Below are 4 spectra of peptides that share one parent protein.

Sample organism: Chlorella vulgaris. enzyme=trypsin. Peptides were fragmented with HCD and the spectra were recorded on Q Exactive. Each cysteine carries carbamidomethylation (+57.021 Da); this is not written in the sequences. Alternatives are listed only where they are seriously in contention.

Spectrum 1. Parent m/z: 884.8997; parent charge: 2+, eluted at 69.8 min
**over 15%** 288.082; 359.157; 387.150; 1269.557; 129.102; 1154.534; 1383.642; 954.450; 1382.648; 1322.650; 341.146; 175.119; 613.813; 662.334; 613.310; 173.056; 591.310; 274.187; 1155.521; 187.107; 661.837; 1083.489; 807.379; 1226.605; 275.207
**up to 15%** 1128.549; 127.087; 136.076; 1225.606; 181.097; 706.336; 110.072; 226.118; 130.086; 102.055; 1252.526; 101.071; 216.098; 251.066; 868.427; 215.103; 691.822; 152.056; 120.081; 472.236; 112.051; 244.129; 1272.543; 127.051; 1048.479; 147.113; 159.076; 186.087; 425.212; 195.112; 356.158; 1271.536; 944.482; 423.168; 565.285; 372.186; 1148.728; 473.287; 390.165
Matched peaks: {"102.06": "imm(E)", "120.08": "imm(F)", "129.10": "y1-18", "130.09": "y1-17", "147.11": "y1", "173.06": "b2", "187.11": "int(DV-28)", "215.10": "int(DV)", "244.13": "int(DK)", "275.21": "y2", "288.08": "b3", "359.16": "a4", "387.15": "b4", "591.31": "y5", "691.82": "y12^2+", "706.34": "y6", "807.38": "y7", "954.45": "y8", "1083.49": "y9", "1154.53": "y10", "1252.53": "y11-17", "1269.56": "y11", "1382.65": "y12", "1383.64": "y12 iso1"}
Putative peptide: GDDVIDAEFTDSNDKK
Conf.: near certain, 99%

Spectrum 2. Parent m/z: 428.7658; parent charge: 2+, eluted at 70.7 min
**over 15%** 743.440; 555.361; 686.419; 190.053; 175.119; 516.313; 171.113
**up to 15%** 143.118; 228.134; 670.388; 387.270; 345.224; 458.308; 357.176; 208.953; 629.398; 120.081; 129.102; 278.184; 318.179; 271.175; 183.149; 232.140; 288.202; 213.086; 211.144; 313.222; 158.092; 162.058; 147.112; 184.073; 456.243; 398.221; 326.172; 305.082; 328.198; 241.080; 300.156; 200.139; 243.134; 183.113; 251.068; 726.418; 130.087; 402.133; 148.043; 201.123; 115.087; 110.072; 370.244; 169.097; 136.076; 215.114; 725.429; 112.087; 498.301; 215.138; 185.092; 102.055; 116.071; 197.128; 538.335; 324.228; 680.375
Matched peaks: {"102.06": "imm(E)", "112.09": "imm(R-17)", "143.12": "a2", "158.09": "y1-17", "171.11": "b2", "175.12": "y1", "200.14": "a3", "215.14": "int(LE-28)", "228.13": "b3", "243.13": "int(LE)", "271.18": "y2-17", "288.20": "y2", "300.16": "int(GLE)", "357.18": "int(GGLE)", "370.24": "y3-17", "387.27": "y3", "498.30": "y4-18", "516.31": "y4", "629.40": "y5", "686.42": "y6", "725.43": "y7-18", "726.42": "y7-17", "743.44": "y7"}
Putative peptide: IGGLEVLR
Conf.: near certain, 99%

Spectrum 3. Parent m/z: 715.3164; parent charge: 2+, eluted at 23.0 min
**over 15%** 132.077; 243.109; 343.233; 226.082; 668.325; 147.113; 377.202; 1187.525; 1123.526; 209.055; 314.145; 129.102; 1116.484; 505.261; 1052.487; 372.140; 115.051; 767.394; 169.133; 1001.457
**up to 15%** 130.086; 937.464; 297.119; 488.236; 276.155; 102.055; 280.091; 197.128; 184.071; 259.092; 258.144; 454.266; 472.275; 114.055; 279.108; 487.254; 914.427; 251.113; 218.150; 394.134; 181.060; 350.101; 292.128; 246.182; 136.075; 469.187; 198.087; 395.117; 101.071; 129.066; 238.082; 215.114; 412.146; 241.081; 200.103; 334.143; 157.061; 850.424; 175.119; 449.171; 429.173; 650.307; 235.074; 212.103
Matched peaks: {"101.07": "imm(Q)", "102.06": "imm(E)", "129.10": "y1-18", "130.09": "y1-17", "136.08": "imm(Y)", "147.11": "y1", "200.10": "int(QA)", "215.11": "a2", "226.08": "b2-17", "235.07": "int(SM[+15.9949])", "243.11": "b2", "258.14": "y2-18", "276.16": "y2", "292.13": "int(YQ)", "297.12": "b3-17", "314.15": "b3", "334.14": "int(SM[+15.9949]V)", "350.10": "int(DSM[+15.9949])", "377.20": "y3", "412.15": "b4-17", "429.17": "b4", "449.17": "int(DSM[+15.9949]V)", "487.25": "y4-18", "488.24": "y4-17", "505.26": "y4", "668.33": "y5", "767.39": "y6", "850.42": "y7-64", "914.43": "y7", "937.46": "y8-64", "1001.46": "y8", "1052.49": "y9-64", "1116.48": "y9", "1123.53": "y10-64", "1187.53": "y10"}
Putative peptide: NQADSM[+15.9949]VYQTEK
Conf.: near certain, 99%

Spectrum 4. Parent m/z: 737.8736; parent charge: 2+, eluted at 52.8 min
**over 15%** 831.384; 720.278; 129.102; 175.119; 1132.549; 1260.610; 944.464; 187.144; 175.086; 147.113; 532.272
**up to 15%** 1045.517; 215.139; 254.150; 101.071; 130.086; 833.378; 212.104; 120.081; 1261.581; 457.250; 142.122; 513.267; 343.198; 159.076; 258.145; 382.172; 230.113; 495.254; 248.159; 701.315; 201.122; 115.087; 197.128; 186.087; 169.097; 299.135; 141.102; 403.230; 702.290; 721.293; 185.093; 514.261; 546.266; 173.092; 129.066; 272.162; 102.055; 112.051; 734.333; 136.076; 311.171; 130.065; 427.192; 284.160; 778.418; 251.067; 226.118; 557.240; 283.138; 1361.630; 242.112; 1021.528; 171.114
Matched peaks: {"101.07": "int(GA-28)", "102.06": "imm(E)", "129.07": "int(GA)", "159.08": "int(TG)", "175.12": "y1", "185.09": "int(PS)", "187.14": "a2", "197.13": "b2-18", "212.10": "int(TGA-18)", "215.14": "b2", "230.11": "int(TGA)", "254.15": "b3-18", "272.16": "b3", "343.20": "b4", "403.23": "y3", "513.27": "b6-18", "514.26": "y4-18", "532.27": "y4", "734.33": "y6", "831.38": "y7", "944.46": "y8", "1045.52": "y9", "1132.55": "y10", "1260.61": "y12"}
Putative peptide: ITGASTLPSDEVER
Conf.: near certain, 99%

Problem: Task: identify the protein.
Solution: Uncharacterized protein (D9Q98_000331, A0A9D4TXZ2).

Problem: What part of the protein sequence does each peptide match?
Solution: IGGLEVLR (204-211), ITGASTLPSDEVER (540-553), NQADSMVYQTEK (576-587), GDDVIDAEFTDSNDKK (672-687).

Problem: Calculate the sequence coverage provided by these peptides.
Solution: Covered residues: 50/687 (7%).